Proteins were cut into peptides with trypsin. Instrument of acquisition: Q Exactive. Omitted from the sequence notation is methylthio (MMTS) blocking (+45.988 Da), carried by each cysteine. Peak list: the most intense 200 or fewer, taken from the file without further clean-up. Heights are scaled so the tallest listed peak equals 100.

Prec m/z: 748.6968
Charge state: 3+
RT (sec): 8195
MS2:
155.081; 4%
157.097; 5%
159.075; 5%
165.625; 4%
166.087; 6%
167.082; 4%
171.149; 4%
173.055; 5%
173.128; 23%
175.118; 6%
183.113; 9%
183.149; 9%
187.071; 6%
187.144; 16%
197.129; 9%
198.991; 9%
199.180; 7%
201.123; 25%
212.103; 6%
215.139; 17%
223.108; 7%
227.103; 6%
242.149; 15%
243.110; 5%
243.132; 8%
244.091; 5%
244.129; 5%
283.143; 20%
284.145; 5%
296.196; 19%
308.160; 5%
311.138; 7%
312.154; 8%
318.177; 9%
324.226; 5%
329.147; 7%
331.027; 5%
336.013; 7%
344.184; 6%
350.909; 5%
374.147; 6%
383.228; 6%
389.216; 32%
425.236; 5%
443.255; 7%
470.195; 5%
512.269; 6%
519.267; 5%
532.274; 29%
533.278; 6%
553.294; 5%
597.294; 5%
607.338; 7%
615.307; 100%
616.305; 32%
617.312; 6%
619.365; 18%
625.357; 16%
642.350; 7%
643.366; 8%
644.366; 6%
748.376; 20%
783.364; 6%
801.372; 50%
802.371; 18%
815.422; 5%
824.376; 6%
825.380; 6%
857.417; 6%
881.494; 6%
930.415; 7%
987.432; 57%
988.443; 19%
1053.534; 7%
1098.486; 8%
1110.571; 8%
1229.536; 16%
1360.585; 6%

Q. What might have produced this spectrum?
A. VTLESILQMNQGEGEPEAGNK, high, 99%

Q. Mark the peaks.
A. internal-GE-CO (159.075), a2 (173.128), b2-H2O (183.113), internal-GE (187.071), internal-TL-CO (187.144), internal-TL-H2O (197.129), b2 (201.123), internal-TL (215.139), internal-EP (227.103), internal-LQ (242.149), internal-NQ (243.110), internal-LE (243.132), internal-GEG (244.091), y2-NH3 (244.129), b3-H2O (296.196), y6++ (308.160), y3 (318.177), internal-TLE (344.184), internal-QMN (374.147), y4 (389.216), b4-H2O (425.236), b4 (443.255), b5-H2O (512.269), y6-H2O (597.294), y6 (615.307), y6 isotope (616.305), y6 2nd isotope (617.312), b6-H2O (625.357), b6 (643.366), b6 isotope (644.366), y8-H2O (783.364), y8 (801.372), y8 isotope (802.371), y9 (930.415), y10 (987.432), y10 isotope (988.443), y11-NH3 (1098.486), y12 (1229.536), y13 (1360.585)

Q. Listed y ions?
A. y3, y4, y6, y8, y9, y10, y12 and y13.